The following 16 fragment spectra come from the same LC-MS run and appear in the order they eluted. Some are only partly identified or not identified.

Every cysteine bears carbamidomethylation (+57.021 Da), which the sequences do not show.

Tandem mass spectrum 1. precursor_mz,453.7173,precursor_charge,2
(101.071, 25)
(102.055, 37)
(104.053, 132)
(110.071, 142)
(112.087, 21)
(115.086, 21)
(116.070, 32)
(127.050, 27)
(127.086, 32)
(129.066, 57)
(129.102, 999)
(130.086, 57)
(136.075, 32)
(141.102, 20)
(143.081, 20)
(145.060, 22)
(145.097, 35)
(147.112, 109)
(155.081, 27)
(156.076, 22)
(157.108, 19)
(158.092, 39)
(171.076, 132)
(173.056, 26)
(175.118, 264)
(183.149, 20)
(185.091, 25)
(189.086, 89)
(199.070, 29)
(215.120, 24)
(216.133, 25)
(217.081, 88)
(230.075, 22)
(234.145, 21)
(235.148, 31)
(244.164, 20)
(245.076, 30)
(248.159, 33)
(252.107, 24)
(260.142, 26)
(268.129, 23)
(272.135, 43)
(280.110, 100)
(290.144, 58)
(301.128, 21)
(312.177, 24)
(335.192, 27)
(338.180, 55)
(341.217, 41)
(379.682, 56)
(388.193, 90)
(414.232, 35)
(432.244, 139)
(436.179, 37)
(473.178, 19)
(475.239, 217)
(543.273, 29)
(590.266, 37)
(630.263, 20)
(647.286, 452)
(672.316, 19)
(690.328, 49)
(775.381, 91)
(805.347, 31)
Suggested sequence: MKGDYHR - 0.98
Labelled peaks: 104.053 [imm. M], 110.071 [imm. H], 112.087 [imm. R-NH3], 136.075 [imm. Y], 157.108 [y1-H2O], 158.092 [y1-NH3], 175.118 [y1], 260.142 [b2], 312.177 [y2], 379.682 [y6-NH3 2+], 388.193 [y6 2+], 473.178 [GDYH internal], 475.239 [y3], 590.266 [y4], 630.263 [y5-NH3], 647.286 [y5], 775.381 [y6]

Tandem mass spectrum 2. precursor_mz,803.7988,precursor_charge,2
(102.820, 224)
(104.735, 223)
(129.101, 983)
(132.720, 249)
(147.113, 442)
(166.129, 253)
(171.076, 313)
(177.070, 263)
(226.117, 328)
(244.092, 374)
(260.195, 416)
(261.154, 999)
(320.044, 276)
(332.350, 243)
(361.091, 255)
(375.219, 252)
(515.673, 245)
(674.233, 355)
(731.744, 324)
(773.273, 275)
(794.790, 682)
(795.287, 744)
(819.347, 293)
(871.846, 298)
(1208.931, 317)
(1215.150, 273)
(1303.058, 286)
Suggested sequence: unknown

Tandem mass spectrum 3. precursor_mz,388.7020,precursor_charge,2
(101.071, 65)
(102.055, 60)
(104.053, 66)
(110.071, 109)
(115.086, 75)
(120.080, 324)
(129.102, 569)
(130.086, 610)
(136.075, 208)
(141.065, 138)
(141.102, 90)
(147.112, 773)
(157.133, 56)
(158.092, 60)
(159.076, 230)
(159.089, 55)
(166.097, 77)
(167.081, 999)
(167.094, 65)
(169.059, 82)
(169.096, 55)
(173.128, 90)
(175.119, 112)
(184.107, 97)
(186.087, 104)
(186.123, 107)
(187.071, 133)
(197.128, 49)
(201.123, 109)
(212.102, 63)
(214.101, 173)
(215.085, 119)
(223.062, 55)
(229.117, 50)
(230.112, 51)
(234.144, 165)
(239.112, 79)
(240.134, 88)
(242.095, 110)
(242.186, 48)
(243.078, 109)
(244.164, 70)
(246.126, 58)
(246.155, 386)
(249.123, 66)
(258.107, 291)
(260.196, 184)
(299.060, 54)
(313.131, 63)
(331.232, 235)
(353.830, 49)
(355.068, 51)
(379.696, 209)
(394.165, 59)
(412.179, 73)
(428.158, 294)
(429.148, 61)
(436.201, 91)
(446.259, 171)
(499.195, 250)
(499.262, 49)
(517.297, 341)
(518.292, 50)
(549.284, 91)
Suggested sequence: QMADALK - 0.95
Labelled peaks: 101.071 [a1], 104.053 [imm. M], 129.102 [y1-H2O], 130.086 [y1-NH3], 147.112 [y1], 242.095 [b2-H2O], 242.186 [y2-H2O], 243.078 [b2-NH3], 258.107 [ADA internal], 260.196 [y2], 313.131 [b3-H2O], 331.232 [y3], 379.696 [prec-H2O 2+], 428.158 [b4-H2O], 446.259 [y4], 499.195 [b5-H2O], 517.297 [y5]

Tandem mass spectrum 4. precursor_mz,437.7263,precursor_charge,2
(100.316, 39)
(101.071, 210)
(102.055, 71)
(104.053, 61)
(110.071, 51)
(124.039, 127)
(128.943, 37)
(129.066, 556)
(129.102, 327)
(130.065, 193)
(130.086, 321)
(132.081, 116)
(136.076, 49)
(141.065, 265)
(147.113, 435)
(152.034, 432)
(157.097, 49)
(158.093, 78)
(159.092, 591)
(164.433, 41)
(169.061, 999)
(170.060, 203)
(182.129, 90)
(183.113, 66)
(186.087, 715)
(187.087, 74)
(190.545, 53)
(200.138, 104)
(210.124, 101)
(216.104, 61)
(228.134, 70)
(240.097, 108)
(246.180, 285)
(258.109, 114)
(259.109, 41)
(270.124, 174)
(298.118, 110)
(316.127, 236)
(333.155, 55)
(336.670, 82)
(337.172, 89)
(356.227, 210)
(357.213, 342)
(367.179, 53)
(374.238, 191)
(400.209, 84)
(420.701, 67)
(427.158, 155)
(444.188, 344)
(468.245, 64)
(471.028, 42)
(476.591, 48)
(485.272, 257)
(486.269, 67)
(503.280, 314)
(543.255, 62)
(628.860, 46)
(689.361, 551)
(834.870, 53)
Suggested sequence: GQWEQVK - 0.95
Labelled peaks: 101.071 [imm. Q], 102.055 [imm. E], 129.102 [y1-H2O], 130.086 [y1-NH3], 147.113 [y1], 158.093 [a2], 159.092 [imm. W], 169.061 [b2-NH3], 186.087 [b2], 200.138 [QV-CO internal], 228.134 [QV internal], 240.097 [EQ-H2O internal], 246.180 [y2], 258.109 [EQ internal], 298.118 [WE-H2O internal], 316.127 [WE internal], 336.670 [y5-NH3 2+], 356.227 [y3-H2O], 357.213 [y3-NH3], 374.238 [y3], 400.209 [y6-H2O 2+], 444.188 [QWE internal], 485.272 [y4-H2O], 503.280 [y4], 543.255 [WEQV internal], 689.361 [y5]

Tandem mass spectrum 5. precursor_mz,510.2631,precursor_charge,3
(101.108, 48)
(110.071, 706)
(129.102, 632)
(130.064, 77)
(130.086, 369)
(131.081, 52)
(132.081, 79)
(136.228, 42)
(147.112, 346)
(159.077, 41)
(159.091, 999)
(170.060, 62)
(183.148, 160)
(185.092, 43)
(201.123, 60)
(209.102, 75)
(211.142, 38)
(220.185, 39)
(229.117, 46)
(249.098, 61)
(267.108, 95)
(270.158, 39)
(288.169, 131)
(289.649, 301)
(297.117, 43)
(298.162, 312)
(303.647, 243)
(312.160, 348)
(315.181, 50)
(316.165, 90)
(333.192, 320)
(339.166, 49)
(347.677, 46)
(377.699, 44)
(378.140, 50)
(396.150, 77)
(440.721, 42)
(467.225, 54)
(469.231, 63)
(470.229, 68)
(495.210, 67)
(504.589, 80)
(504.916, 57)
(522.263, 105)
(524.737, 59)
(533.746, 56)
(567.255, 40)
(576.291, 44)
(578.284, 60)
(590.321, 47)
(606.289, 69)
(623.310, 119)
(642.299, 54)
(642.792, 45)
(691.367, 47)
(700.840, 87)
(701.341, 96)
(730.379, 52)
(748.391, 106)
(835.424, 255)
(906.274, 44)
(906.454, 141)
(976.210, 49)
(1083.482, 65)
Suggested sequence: no reliable match

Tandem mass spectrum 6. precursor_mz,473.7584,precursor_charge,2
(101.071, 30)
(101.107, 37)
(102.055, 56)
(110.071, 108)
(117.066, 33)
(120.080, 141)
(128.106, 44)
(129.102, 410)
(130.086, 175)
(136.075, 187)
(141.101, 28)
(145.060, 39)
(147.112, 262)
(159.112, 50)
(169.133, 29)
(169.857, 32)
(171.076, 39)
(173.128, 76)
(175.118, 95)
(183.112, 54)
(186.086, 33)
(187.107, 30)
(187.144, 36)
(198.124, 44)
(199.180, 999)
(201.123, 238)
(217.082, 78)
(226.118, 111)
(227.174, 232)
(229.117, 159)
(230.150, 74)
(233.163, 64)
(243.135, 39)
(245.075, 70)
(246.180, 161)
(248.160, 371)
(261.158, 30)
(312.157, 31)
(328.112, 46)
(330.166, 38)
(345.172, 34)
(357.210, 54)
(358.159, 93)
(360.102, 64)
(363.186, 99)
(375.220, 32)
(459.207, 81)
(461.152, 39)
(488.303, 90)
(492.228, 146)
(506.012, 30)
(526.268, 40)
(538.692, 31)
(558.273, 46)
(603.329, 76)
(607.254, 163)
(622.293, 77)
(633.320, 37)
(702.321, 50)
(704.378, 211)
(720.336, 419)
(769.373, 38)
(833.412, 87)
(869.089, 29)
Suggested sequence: IILDEDTK - 0.99
Labelled peaks: 101.107 [imm. K], 102.055 [imm. E], 129.102 [y1-H2O], 130.086 [y1-NH3], 147.112 [y1], 199.180 [a2], 201.123 [LD-CO internal], 217.082 [DT internal], 227.174 [b2], 229.117 [LD internal], 230.150 [y2-H2O], 245.075 [DE internal], 248.160 [y2], 345.172 [y3-H2O], 358.159 [LDE internal], 360.102 [DED internal], 363.186 [y3], 461.152 [DEDT internal], 492.228 [y4], 607.254 [y5], 702.321 [y6-H2O], 720.336 [y6]

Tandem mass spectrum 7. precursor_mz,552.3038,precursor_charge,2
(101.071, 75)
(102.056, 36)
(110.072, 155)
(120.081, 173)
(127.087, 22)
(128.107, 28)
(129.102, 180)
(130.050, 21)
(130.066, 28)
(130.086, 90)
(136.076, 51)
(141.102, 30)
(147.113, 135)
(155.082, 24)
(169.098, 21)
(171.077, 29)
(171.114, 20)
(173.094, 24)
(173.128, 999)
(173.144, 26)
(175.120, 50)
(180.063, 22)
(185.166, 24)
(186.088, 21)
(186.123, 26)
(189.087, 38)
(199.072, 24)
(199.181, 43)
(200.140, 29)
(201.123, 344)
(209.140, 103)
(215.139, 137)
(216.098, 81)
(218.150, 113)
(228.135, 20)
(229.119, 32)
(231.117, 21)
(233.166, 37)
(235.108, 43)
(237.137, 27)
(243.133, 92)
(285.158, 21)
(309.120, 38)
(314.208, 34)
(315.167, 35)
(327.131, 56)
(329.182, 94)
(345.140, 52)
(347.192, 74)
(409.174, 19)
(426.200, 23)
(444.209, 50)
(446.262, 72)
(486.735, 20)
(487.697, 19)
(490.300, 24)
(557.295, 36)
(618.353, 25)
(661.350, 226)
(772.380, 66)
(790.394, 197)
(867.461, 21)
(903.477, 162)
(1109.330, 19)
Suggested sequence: SLIESQVEAK - 0.98
Labelled peaks: 101.071 [imm. Q], 102.056 [imm. E], 129.102 [y1-H2O], 130.086 [y1-NH3], 147.113 [y1], 173.128 [a2], 200.140 [y2-H2O], 201.123 [b2], 215.139 [IE-CO internal], 216.098 [SQ internal], 218.150 [y2], 228.135 [QV internal], 229.119 [VE internal], 243.133 [IE internal], 314.208 [b3], 315.167 [SQV internal], 327.131 [ESQ-H2O internal], 329.182 [y3-H2O], 345.140 [ESQ internal], 347.192 [y3], 444.209 [ESQV internal], 446.262 [y4], 557.295 [y5-NH3], 661.350 [y6], 772.380 [y7-H2O], 790.394 [y7], 903.477 [y8]

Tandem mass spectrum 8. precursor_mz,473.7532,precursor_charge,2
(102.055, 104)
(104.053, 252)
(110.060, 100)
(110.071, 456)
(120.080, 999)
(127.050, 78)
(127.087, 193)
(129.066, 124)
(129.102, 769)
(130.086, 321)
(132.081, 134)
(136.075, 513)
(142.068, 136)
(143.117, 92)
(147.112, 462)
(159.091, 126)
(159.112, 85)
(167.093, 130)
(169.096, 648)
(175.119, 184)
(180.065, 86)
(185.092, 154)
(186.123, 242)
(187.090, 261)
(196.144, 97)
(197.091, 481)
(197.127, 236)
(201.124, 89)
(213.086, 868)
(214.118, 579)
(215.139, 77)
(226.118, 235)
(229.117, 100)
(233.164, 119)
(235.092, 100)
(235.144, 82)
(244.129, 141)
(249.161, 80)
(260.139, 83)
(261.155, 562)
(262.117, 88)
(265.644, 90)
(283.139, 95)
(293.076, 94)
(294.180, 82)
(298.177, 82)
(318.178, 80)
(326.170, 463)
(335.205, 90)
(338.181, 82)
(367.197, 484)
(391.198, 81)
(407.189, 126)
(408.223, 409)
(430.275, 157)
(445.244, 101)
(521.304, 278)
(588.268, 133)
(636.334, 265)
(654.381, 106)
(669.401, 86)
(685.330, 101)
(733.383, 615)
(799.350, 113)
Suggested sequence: VNPDIFNK - 0.95
Labelled peaks: 120.080 [imm. F], 129.102 [y1-H2O], 130.086 [y1-NH3], 147.112 [y1], 186.123 [a2], 197.091 [b2-NH3], 214.118 [b2], 244.129 [y2-NH3], 261.155 [y2], 326.170 [PDI internal], 367.197 [y6 2+], 391.198 [y3-NH3], 408.223 [y3], 521.304 [y4], 636.334 [y5], 733.383 [y6]

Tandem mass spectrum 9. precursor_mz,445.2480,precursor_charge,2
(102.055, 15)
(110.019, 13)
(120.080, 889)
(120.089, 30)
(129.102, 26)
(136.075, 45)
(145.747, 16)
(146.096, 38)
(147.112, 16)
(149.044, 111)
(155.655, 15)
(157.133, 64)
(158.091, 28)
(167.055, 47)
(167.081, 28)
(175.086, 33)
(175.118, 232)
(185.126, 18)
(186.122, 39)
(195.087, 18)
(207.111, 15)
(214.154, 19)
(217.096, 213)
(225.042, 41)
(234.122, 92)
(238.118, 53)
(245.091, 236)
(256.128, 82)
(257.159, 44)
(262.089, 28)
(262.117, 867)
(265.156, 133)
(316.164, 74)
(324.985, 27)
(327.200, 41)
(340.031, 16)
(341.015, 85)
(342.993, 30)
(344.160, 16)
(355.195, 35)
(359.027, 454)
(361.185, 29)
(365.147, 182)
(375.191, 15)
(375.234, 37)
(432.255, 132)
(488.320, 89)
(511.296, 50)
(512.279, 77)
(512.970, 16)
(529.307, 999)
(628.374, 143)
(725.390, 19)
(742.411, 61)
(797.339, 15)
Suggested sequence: none found

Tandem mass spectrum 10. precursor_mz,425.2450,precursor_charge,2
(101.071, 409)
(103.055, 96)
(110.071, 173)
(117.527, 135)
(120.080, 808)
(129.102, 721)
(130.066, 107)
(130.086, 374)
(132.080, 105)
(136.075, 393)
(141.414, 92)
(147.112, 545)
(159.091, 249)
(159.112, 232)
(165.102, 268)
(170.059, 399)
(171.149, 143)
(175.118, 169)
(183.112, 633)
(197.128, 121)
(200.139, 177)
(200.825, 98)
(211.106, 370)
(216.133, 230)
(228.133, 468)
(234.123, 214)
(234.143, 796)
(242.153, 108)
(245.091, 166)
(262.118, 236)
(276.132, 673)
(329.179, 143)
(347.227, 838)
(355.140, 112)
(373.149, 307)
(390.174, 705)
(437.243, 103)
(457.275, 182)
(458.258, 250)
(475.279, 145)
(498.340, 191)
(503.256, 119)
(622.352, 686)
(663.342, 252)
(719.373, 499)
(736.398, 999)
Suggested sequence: INFQLSK - 0.95
Labelled peaks: 101.071 [imm. Q], 120.080 [imm. F], 129.102 [y1-H2O], 130.086 [y1-NH3], 147.112 [y1], 200.139 [a2], 211.106 [b2-NH3], 216.133 [y2-H2O], 228.133 [b2], 234.123 [NF-CO internal], 234.143 [y2], 262.118 [NF internal], 276.132 [FQ internal], 329.179 [QLS internal], 347.227 [y3], 390.174 [NFQ internal], 457.275 [y4-H2O], 458.258 [y4-NH3], 475.279 [y4], 503.256 [b4], 622.352 [y5], 719.373 [y6-NH3], 736.398 [y6]

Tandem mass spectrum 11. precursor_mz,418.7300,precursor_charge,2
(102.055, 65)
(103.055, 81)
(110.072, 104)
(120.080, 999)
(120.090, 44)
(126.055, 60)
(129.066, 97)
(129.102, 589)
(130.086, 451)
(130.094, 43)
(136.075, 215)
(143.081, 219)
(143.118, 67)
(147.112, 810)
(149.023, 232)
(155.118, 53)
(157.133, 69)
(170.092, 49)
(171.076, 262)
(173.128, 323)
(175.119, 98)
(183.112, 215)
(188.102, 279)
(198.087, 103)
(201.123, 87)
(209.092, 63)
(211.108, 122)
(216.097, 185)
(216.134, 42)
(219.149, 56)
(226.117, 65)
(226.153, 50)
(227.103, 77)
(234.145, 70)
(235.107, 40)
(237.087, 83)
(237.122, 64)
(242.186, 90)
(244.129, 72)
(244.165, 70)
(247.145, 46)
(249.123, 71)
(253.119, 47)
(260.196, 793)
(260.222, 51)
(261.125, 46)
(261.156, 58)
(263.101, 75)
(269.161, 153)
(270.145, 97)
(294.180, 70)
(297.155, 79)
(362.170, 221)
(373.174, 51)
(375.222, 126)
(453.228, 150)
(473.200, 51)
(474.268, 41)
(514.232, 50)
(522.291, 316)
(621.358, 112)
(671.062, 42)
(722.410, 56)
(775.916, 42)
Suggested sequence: NTVFDIK - 0.98
Labelled peaks: 120.080 [imm. F], 129.102 [y1-H2O], 130.086 [y1-NH3], 147.112 [y1], 173.128 [TV-CO internal], 183.112 [TV-H2O internal], 188.102 [a2], 198.087 [b2-H2O], 201.123 [TV internal], 216.097 [b2], 219.149 [VF-CO internal], 235.107 [FD-CO internal], 242.186 [y2-H2O], 247.145 [VF internal], 260.196 [y2], 263.101 [FD internal], 297.155 [b3-H2O], 362.170 [VFD internal], 375.222 [y3], 522.291 [y4], 621.358 [y5], 722.410 [y6]

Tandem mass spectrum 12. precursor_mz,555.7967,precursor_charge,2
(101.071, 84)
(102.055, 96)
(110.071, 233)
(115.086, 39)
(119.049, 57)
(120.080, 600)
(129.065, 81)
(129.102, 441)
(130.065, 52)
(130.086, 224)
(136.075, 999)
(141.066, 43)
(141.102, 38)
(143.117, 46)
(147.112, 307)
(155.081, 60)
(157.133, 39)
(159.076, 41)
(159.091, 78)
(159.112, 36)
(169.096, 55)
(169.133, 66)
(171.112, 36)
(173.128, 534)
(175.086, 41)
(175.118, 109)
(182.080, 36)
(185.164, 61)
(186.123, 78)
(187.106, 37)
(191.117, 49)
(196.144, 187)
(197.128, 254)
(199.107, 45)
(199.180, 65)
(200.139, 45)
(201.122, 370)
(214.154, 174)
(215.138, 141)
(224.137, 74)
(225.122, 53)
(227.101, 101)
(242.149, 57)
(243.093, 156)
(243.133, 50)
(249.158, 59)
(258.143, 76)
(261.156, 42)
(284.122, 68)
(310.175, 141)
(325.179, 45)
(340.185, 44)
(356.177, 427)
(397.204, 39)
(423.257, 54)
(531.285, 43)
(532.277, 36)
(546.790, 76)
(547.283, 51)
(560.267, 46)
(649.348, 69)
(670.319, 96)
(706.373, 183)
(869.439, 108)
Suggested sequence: QLYGPELYK - 0.90
Labelled peaks: 101.071 [a1], 102.055 [imm. E], 129.102 [y1-H2O], 130.086 [y1-NH3], 136.075 [imm. Y], 147.112 [y1], 214.154 [a2], 224.137 [b2-H2O], 225.122 [b2-NH3], 242.149 [b2], 284.122 [GPE internal], 310.175 [y2], 325.179 [y5 2+], 340.185 [PEL internal], 397.204 [GPEL internal], 423.257 [y3], 546.790 [prec-H2O 2+], 547.283 [prec-NH3 2+], 649.348 [y5], 670.319 [b6-H2O], 706.373 [y6], 869.439 [y7]

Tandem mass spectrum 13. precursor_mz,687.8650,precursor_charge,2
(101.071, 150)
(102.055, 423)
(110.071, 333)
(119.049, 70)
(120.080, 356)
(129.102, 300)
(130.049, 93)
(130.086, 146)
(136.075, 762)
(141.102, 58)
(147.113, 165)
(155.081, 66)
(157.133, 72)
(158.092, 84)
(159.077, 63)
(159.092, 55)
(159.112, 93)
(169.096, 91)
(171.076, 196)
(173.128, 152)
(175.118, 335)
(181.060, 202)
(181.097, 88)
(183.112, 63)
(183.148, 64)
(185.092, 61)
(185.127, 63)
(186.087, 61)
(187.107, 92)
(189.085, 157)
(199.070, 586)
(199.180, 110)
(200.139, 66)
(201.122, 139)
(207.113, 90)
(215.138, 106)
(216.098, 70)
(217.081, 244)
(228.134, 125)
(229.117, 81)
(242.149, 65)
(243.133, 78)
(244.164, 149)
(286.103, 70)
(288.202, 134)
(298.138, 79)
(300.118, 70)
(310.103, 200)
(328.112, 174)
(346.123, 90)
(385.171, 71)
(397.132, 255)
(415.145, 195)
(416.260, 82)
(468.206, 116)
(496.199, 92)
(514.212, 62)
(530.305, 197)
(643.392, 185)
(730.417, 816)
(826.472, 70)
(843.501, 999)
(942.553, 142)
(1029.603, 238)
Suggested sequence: unidentified

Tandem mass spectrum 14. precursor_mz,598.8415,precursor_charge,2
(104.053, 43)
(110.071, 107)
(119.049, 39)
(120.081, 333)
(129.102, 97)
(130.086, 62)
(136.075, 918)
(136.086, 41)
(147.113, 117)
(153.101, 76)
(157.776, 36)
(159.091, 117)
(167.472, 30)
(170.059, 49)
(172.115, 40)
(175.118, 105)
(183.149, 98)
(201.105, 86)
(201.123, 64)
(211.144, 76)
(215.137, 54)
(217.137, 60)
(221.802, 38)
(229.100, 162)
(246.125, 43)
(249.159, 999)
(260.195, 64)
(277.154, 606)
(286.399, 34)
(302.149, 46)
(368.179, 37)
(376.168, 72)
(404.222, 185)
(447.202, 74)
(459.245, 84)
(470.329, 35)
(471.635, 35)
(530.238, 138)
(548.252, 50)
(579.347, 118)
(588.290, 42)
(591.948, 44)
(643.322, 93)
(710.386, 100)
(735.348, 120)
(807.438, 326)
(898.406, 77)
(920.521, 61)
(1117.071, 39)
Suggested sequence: YLLPMFATIK - 0.90
Labelled peaks: 104.053 [imm. M], 120.081 [imm. F], 129.102 [y1-H2O], 130.086 [y1-NH3], 136.075 [imm. Y], 147.113 [y1], 183.149 [LP-CO internal], 201.105 [PM-CO internal], 211.144 [LP internal], 215.137 [TI internal], 229.100 [PM internal], 249.159 [a2], 260.195 [y2], 277.154 [b2], 376.168 [PMF internal], 404.222 [y7 2+], 447.202 [PMFA internal], 548.252 [PMFAT internal], 579.347 [y5], 710.386 [y6], 807.438 [y7], 920.521 [y8]

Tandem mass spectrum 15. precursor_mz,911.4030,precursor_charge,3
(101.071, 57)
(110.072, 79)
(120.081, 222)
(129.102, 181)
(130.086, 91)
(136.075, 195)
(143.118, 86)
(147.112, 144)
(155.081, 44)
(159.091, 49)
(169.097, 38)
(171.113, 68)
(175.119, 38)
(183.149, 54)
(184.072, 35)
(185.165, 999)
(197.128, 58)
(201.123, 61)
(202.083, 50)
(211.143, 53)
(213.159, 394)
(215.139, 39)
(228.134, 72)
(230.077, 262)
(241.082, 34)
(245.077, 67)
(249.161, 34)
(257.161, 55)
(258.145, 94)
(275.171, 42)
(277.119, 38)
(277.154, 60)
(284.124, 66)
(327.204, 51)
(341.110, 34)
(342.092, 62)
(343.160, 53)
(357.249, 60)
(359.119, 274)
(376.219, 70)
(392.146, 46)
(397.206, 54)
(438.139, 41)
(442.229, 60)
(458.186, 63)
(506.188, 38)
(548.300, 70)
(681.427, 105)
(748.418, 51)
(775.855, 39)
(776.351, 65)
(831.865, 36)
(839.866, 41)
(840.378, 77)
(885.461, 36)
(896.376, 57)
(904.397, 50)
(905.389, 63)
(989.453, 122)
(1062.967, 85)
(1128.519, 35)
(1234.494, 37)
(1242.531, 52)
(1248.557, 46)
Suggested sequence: unassigned

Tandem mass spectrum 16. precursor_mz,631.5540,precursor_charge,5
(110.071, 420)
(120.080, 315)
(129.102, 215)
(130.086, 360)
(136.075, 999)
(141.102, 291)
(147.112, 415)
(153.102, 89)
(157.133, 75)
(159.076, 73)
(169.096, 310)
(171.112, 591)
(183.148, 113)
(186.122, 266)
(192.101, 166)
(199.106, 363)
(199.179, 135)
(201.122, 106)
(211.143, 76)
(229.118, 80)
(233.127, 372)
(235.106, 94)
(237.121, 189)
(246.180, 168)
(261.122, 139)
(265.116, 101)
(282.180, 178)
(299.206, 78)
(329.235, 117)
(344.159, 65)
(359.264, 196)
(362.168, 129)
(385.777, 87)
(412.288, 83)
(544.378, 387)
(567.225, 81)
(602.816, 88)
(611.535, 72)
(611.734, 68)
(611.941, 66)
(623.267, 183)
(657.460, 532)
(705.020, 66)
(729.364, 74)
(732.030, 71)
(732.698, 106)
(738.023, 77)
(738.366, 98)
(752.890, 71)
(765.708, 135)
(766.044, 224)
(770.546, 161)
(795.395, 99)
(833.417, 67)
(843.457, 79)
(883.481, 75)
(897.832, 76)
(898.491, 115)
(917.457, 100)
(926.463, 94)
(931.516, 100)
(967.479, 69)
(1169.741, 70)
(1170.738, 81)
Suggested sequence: unidentified

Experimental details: The enzyme used for digestion was trypsin. Note that the data were acquired on Q Exactive with HCD fragmentation.